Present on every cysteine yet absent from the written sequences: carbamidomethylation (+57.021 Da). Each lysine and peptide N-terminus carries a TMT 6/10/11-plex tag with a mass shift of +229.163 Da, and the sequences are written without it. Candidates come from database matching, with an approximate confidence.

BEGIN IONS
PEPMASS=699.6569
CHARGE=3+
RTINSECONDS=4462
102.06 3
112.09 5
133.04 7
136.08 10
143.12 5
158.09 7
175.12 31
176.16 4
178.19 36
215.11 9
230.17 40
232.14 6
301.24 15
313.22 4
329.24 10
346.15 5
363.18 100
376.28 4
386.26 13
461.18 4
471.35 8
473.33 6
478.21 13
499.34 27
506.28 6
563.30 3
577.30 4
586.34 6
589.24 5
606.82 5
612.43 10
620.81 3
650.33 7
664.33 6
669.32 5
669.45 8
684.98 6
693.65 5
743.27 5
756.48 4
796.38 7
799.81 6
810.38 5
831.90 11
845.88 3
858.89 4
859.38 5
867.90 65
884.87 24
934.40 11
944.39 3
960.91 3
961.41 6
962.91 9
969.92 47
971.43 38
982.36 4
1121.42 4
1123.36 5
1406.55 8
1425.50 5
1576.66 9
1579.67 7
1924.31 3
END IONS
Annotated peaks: 175.12 y1 +R, 232.14 y2 +G, 363.18 y3 +M, 478.21 y4 +D, 743.27 y13^2+, 799.81 y14^2+ +I, 884.87 y16^2+ +GL, 329.24 b1 +V, 386.26 b2 +G, 499.34 b3 +L, 612.43 b4 +I, 669.45 b5 +G, 756.48 b6 +S, 158.09 y1-17, 215.11 y2-17, 346.15 y3-17, 461.18 y4-17, 301.24 a1, 471.35 a3, 693.65 precursor-18^3+, 112.09 Imm-R-17, 133.04 Imm-C(cam), 136.08 Imm-Y, 230.17 whole tag
Suggested sequence: VGLIGSCTNSSYEDMGR, carrying a sodium ion in place of a proton (+21.982 Da) at an undetermined site (0.90)
From protein: Aconitate hydratase, mitochondrial (ACO2, Q99798)

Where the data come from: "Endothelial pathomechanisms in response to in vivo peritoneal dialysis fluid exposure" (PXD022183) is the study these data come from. Material from Homo sapiens was analysed. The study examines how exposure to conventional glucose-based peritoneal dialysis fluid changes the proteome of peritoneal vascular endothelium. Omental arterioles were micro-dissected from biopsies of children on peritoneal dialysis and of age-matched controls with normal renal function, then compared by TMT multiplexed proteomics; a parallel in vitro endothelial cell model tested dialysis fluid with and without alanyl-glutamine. The digestion used trypsin. Fragmentation by HCD; spectra measured on Q Exactive.